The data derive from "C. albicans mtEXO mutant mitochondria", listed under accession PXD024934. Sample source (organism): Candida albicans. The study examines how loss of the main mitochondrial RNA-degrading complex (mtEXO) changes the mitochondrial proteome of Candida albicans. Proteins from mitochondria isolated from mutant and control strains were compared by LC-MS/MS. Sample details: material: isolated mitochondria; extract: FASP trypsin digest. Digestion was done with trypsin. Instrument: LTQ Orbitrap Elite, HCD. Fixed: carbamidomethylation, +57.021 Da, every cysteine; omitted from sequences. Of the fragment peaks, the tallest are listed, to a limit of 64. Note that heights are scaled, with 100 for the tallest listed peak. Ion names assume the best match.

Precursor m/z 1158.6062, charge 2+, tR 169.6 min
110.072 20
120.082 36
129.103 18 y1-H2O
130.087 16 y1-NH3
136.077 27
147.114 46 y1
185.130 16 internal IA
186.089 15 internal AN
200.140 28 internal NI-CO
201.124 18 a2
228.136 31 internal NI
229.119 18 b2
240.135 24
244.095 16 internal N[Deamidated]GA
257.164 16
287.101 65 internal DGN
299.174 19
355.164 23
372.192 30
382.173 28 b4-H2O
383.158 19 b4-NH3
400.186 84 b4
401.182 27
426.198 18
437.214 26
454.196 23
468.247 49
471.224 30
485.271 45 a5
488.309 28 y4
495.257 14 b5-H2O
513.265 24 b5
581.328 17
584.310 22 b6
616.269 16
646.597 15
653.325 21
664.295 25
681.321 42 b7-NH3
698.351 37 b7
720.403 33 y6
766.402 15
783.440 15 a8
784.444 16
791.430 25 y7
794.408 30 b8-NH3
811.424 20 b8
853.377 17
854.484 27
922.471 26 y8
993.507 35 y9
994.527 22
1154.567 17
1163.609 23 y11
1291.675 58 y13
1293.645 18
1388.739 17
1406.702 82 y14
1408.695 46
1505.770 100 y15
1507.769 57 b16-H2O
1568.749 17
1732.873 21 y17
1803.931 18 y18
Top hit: LDGNIANIVN[Deamidated]GAGLAMATMDIIK, 0.99
Modifications: deamidation on N10 | Mass error: +4.9 ppm | Bond coverage: 15 of 22 | Source protein: Succinate--CoA ligase [ADP-forming] subunit beta, mitochondrial (LSC2, A0A1D8PTB5) | Position in protein: 281-303 | Taxon: Candida albicans | Residues the ladder does not order: L1-D2, G3-N4, G11-A12, G13-L14, T18-M19, D20-I22